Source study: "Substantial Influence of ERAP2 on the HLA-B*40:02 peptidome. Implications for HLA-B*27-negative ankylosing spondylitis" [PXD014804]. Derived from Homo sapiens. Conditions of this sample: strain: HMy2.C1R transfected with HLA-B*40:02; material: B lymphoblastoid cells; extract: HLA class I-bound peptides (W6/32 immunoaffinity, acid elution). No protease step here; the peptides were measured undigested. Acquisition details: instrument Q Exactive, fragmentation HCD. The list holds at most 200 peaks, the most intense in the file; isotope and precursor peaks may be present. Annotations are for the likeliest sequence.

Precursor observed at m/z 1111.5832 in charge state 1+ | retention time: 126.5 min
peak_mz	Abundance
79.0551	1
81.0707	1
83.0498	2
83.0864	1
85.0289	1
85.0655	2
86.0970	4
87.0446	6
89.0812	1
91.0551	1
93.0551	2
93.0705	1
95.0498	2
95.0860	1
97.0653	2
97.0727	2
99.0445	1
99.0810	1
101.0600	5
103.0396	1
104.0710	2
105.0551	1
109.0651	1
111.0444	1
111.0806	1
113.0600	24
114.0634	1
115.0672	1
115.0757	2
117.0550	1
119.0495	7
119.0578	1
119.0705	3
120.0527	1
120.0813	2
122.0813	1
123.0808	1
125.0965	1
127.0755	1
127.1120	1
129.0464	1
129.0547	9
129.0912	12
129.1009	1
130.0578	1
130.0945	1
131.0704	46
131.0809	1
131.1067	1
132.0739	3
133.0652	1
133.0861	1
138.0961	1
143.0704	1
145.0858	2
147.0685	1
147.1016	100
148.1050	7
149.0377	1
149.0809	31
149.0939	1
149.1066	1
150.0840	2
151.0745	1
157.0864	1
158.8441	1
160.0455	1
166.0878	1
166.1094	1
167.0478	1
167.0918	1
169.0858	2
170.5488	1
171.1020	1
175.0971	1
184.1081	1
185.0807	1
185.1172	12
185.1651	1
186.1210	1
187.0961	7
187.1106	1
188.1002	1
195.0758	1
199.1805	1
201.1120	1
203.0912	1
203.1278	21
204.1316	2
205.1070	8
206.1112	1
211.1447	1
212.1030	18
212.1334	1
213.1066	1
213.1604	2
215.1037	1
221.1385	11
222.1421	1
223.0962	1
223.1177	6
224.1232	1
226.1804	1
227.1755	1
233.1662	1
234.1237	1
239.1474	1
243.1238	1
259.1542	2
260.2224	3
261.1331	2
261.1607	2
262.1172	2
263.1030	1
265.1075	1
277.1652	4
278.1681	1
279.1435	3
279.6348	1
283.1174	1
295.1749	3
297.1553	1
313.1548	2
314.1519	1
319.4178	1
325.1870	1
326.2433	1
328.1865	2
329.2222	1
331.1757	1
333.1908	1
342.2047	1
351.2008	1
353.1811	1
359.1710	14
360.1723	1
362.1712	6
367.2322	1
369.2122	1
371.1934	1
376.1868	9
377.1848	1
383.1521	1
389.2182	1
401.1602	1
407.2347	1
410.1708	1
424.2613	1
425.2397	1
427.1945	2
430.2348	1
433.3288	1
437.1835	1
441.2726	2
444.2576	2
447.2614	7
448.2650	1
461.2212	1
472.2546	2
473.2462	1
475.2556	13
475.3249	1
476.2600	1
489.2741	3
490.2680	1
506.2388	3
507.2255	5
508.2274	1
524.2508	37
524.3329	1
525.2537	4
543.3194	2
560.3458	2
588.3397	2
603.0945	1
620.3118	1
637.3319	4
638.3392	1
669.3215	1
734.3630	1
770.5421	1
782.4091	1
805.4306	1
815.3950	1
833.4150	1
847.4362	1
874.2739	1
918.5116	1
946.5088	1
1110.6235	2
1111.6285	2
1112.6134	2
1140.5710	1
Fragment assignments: 166.0878: y(1) +F, 313.1548: y(2) +F, 427.1945: y(3) +N, 524.2508: y(4) +P, 637.3319: y(5) +L, 261.1607: b(2) +IF, 376.1868: b(3) +D, 475.2556: b(4) +V, 588.3397: b(5) +L, 946.5088: b(8) +PNF, 506.2388: y(4)-18, 507.2255: y(4)-17, 620.3118: y(5)-17, 833.4150: y(7)-18, 782.4091: b(7)-17, 233.1662: a(2), 447.2614: a(4), 560.3458: a(5), 918.5116: a(8), 86.0970: imm. L/I, 120.0813: imm. F, 448.2650: a(4) M+1, 476.2600: b(4) M+1, 508.2274: y(4)-17 M+1, 525.2537: y(4) M+1, 638.3392: y(5) M+1
ID: IFDVLPNFF
How sure: 0.99
Modified residues: none
Formula: C57H78N10O13
Calculated monoisotopic mass: 1110.5750 Da
Mass error: +0.8 ppm
Bond coverage: 7 of 8
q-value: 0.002
Source protein: Acetyl-CoA carboxylase 1 (ACACA, Q13085)
Taxon: Homo sapiens